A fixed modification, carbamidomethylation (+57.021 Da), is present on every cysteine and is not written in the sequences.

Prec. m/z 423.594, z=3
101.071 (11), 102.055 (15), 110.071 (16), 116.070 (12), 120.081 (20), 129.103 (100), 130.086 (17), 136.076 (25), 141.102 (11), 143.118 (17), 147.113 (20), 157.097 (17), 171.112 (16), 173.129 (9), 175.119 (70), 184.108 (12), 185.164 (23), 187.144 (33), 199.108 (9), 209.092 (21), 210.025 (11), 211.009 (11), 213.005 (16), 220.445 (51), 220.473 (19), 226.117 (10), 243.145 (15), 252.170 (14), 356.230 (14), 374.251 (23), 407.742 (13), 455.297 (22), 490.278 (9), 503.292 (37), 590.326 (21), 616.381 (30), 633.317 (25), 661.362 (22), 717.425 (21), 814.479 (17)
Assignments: y_1 +R 175.119; y_3 +AK 374.251; y_4 +E 503.292; y_5 +L 616.381; y_6 +T 717.425; y_7 +P 814.479; y_7 2+ 407.742; b_2 +NK 243.145; b_3 +L 356.230; b_4 +V 455.297; b_2-NH3 226.117; imm E 102.055
Sequence: NKLVPTLEAKR
Chance of being right: 0.99
Modified residues: none | Molecular formula: C56H101N17O16 | Calculated mass: 1267.7612 Da | Intensity explained: 33% | Cleavages seen: 8 of 10 | From protein: Fatty acid synthase subunit beta (FAS1, P07149) | Position in protein: 878-888 | Residues the ladder does not order: N1-K2, A9-K10

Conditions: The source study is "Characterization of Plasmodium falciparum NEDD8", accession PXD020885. Sample species: Saccharomyces cerevisiae. Sample conditions: strain: BY4741; material: anti-HA immunoprecipitate of cell lysate; genotype: rub1 deletion expressing HA-tagged yeast Rub1; treatment: anti-HA immunoprecipitation; medium: YPD; extract: in-gel tryptic digest. Digestion was done with trypsin. Instrument and fragmentation method: Q Exactive HF, HCD.